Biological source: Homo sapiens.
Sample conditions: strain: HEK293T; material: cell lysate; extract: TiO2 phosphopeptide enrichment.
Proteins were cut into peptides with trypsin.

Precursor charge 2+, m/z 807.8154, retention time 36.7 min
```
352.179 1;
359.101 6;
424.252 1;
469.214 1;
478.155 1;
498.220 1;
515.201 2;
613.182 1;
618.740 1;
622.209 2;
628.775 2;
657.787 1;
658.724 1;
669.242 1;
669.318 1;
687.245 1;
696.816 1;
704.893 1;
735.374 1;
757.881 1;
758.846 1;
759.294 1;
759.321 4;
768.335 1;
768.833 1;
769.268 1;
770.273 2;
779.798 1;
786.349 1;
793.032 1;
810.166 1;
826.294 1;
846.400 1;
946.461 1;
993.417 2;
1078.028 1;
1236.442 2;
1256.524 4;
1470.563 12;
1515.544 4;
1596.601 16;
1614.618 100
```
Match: GSPHY(+79.97)FSPFRPY(+79.97) [very strong, 99%]
Modified residues: phosphorylation on Y5 and phosphorylation on Y12; Chemical formula: C71H93N17O23P2; Precursor mass error: +3.5 ppm; Bond coverage: 7 of 11; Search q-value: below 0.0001; Organism: Homo sapiens; Measured neutral mass: 1613.616 Da; Residues the ladder does not order: G1-S2, P3-H4, P8-F9, P11-Y12
Assigned peaks:
1614.618: parent
1470.563: y10
359.101: y2
759.321: y5
1256.524: b10
993.417: y7
622.209: b5
628.775: b10^2+
1236.442: y8
515.201: y3
618.740: y8^2+
769.268: b6